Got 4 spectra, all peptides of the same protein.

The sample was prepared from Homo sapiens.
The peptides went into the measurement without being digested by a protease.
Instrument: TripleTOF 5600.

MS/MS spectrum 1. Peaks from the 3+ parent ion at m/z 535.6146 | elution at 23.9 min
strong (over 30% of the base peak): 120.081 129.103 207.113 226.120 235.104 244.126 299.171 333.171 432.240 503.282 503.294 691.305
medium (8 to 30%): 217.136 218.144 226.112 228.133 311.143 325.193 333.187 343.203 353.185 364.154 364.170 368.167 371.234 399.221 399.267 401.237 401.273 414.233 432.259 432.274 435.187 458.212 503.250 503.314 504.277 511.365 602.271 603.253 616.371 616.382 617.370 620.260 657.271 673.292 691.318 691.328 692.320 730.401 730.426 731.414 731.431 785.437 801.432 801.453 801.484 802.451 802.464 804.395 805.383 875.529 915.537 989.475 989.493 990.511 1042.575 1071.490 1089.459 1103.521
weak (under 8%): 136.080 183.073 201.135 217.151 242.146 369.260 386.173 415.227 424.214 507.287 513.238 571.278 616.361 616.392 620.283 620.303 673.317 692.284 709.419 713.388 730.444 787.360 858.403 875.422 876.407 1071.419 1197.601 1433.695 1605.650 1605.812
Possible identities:
* SFEAQGALANIAVDKA (0.99)
Matched peaks: 120.081 is F immonium | 207.113 is a2 | 235.104 is b2 | 299.171 is internal LAN | 333.171 is y3 | 364.154 is b3 | 399.221 is internal IAVD | 414.233 is y4-18 | 415.227 is y4-17 | 432.240 is y4 | 435.187 is b4 | 503.282 is y5 | 616.371 is y6 | 620.260 is b6 | 673.292 is b7-18 | 691.305 is b7 | 713.388 is y7-17 | 730.401 is y7 | 787.360 is b8-17 | 801.453 is y8 | 804.395 is b8 | 858.403 is b9-17 | 875.422 is b9 | 989.475 is b10 | 1042.575 is y11

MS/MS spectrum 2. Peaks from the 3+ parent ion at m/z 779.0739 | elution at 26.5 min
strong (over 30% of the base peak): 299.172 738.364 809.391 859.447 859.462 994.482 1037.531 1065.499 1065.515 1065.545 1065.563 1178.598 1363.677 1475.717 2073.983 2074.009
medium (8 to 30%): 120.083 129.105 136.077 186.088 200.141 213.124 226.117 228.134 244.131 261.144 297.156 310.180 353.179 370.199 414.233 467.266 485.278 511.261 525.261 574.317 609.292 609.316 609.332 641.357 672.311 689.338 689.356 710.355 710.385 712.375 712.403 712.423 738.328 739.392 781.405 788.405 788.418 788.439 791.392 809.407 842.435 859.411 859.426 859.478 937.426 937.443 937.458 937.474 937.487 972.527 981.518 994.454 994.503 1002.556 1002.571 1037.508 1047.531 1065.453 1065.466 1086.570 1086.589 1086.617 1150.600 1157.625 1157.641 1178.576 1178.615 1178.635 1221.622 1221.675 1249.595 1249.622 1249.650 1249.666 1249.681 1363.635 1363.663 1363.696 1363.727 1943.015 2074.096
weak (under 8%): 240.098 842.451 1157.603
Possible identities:
* RFASFEAQGALANIAVDKANLE (0.99)
Matched peaks: 120.083 is F immonium | 261.144 is y2 | 299.172 is internal LAN | 414.233 is internal AVDK | 574.317 is y5 | 609.316 is b5 | 672.311 is y6-17 | 689.338 is y6 | 738.364 is b6 | 781.405 is a7 | 788.418 is y7 | 791.392 is b7-18 | 809.391 is b7 | 842.435 is y8-17 | 859.447 is y8 | 937.458 is b8 | 937.487 is y18^2 | 972.527 is y9 | 994.482 is b9 | 1065.515 is b10 | 1086.570 is y10 | 1150.600 is a11 | 1157.625 is y11 | 1178.598 is b11 | 1249.622 is b12 | 1363.677 is b13 | 1943.015 is b19-18

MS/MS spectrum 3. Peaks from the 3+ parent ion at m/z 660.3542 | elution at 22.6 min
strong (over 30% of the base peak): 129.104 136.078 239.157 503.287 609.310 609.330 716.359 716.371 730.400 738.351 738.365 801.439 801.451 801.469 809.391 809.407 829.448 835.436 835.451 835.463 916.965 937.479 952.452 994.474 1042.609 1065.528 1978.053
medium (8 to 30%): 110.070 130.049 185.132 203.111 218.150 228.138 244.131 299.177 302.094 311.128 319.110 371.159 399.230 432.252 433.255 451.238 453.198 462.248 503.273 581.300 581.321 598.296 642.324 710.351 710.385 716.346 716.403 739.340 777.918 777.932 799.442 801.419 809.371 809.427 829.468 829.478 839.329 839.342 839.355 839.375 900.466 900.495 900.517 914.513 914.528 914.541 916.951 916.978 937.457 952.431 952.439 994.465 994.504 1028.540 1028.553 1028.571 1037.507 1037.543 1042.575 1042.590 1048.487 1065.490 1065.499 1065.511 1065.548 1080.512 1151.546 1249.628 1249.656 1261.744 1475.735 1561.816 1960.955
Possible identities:
* RFASFEAQGALANIAVDKA (0.99)
Matched peaks: 218.150 is y2 | 432.252 is y4 | 462.248 is b4 | 503.287 is y5 | 581.321 is a5 | 609.310 is b5 | 730.400 is y7 | 738.351 is b6 | 801.451 is y8 | 809.391 is b7 | 914.528 is y9 | 937.457 is b8 | 994.474 is b9 | 1042.590 is y11 | 1048.487 is b10-17 | 1065.511 is b10 | 1249.628 is b12
Likely interfering peptide: RLYPEGLAQLARADDYE [z=3] - 433.255 is b3 | 716.371 is b6 | 839.355 is y7 | 900.495 is b8 | 952.439 is y8 | 1028.553 is b9

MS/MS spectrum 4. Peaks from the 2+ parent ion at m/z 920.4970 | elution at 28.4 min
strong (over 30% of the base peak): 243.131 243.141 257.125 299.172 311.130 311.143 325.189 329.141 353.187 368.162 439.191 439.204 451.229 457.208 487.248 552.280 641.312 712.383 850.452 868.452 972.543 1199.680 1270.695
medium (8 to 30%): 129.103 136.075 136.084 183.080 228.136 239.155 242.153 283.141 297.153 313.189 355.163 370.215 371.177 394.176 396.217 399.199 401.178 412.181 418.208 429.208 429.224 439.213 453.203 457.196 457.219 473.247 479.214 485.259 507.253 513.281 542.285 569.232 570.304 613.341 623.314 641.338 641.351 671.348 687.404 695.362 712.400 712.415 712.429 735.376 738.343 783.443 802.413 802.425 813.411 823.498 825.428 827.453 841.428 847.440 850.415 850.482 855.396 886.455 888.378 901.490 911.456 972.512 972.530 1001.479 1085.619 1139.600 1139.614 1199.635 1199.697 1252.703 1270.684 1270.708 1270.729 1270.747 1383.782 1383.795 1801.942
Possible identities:
* EAQGALANIAVDKANLEI (0.99)
Matched peaks: 183.080 is b2-18 | 243.131 is y2-18 | 257.125 is internal AQG | 299.172 is internal LAN | 311.130 is b3-18 | 313.189 is internal GALA | 329.141 is b3 | 368.162 is b4-18 | 429.208 is a5 | 439.191 is b5-18 | 457.208 is b5 | 542.285 is y5-17 | 552.280 is b6-18 | 623.314 is b7-18 | 641.338 is b7 | 687.404 is y6 | 738.343 is b8-17 | 802.425 is y7 | 850.452 is b9-18 | 868.452 is b9 | 901.490 is y8 | 972.530 is y9 | 1085.619 is y10 | 1199.680 is y11 | 1252.703 is y12-18 | 1270.695 is y12 | 1383.782 is y13

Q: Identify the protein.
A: HLA class II histocompatibility antigen, DR alpha chain (HLA-DRA, P01903).

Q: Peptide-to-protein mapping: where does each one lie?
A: RFASFEAQGALANIAVDKA (75-93), RFASFEAQGALANIAVDKANLE (75-96), SFEAQGALANIAVDKA (78-93), EAQGALANIAVDKANLEI (80-97).

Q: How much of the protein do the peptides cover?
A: In residues: 23 of 254, or 9%.